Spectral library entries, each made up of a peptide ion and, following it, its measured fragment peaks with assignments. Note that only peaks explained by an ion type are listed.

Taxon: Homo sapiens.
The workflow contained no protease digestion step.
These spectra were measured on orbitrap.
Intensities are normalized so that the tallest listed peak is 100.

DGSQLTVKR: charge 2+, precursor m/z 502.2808
<pre>
[72.081] 12 = Imm-V
[74.061] 10 = Imm-T
[84.046] 4 = Imm-Q-NH3
[84.082] 8 = Imm-K-NH3
[86.097] 17 = Imm-L/I
[101.072] 12 = Imm-Q
[112.087] 2 = Imm-R-NH3
[145.061] 7 = a2
[173.056] 18 = b2
[175.120] 30 = y1
[183.113] 2 = internal TV-H2O
[201.123] 4 = internal TV
[215.139] 2 = internal LT
[232.092] 6 = a3
[242.077] 11 = b3-H2O
[260.088] 8 = b3
[273.119] 2 = internal GSQ
[303.216] 10 = y2
[363.735] 5 = y6-H2O²⁺
[370.136] 11 = b4-H2O
[372.739] 6 = y6²⁺
[388.145] 7 = b4
[402.284] 12 = y3
[435.762] 3 = y8-H2O²⁺
[436.254] 4 = y8-NH3²⁺
[484.206] 2 = b5-NH3
[493.771] 14 = p-NH3²⁺
[616.416] 52 = y5
[727.443] 27 = y6-NH3
[744.476] 18 = y6
[813.493] 4 = y7-H2O
[831.503] 28 = y7
[888.528] 35 = y8
[1003.555] 100 = p
</pre>
How sure: 0.99